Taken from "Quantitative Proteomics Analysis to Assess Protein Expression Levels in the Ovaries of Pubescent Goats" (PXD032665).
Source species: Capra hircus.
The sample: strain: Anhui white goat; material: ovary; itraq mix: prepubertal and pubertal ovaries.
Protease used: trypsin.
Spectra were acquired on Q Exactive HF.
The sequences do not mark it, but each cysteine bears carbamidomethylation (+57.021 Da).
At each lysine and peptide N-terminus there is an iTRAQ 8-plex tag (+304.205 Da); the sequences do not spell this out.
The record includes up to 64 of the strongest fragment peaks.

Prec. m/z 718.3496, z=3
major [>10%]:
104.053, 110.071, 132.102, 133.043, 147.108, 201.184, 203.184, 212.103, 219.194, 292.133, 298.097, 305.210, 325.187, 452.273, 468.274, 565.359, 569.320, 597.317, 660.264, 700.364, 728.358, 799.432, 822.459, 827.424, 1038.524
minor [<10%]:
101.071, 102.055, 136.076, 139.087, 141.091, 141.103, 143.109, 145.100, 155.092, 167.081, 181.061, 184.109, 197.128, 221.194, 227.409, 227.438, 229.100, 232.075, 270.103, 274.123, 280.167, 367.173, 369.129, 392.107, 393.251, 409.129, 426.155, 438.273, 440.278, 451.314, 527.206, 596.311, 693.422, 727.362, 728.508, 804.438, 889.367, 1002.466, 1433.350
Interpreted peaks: immonium Q at 101.07; immonium E at 102.06; immonium M at 104.05; immonium H at 110.07; y1 at 132.10; immonium C(cam) at 133.04; immonium Y at 136.08; int. PN-CO at 184.11; int. VP at 197.13; int. PN at 212.10; int. CA at 232.08; int. HC-CO at 270.10; y2-H2O at 274.12; y2 at 292.13; int. HC at 298.10; tag ion at 305.21; int. PNL at 325.19; int. TQH at 367.17; int. CAC at 392.11; int. QHC at 426.16; int. PNLL at 438.27; a1 at 440.28; b1 at 468.27; int. TQHC at 527.21; a2 at 569.32; b2 at 597.32; y5 at 660.26; a3 at 700.36; b3 at 728.36; a4 at 799.43; b4 at 827.42; y7 at 889.37; y8 at 1002.47; b6 at 1038.52
Call: YEMVPNLLTQHCACI
Match confidence: 99%
Modified residues: only the fixed ones
Elemental formula: C86[13C]7H149N24[15N]O27S3
Calculated monoisotopic mass: 2152.0422 Da
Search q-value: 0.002
Stretches of unproven order: P5-N6, T9-Q10, H11-A13